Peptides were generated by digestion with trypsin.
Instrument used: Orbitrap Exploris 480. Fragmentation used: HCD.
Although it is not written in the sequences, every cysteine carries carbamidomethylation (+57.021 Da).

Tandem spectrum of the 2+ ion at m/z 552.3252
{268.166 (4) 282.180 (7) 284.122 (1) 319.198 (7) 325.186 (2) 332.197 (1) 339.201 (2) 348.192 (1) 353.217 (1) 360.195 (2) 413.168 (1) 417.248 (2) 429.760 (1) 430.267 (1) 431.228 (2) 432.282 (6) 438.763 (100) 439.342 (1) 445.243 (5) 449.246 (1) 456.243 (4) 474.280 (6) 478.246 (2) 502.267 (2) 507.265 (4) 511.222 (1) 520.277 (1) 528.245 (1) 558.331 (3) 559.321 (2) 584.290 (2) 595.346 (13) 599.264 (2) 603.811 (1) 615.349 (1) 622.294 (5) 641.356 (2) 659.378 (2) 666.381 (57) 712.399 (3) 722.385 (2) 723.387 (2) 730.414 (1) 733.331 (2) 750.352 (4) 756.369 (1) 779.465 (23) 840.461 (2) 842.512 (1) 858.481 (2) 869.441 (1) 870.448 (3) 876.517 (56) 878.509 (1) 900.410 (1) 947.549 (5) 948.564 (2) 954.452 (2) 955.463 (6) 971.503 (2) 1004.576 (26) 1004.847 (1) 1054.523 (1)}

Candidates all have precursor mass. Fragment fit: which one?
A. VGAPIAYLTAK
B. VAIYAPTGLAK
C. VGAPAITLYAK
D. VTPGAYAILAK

The answer is A, VGAPIAYLTAK. Matches among the b and y ions: 11 for A, 2 for B, 8 for C and 1 for D.

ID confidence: firm, 99%
Peaks accounted for: 282.180: internal API, 319.198: y3, 325.186: b4, 339.201: internal GAPI, 348.192: internal IAY, 353.217: internal APIA, 429.760: y8-H2O^2, 432.282: y4, 438.763: y8^2, 445.243: internal PIAY, 474.280: y9^2, 558.331: internal PIAYL, 595.346: y5, 659.378: internal PIAYLT, 666.381: y6, 779.465: y7, 876.517: y8, 947.549: y9, 1004.576: y10
Probable second peptide in the scan: ESVDPAVGFQDFQGR (3+), giving 507.265: y4, 599.264: b6, 622.294: y5, 750.352: y6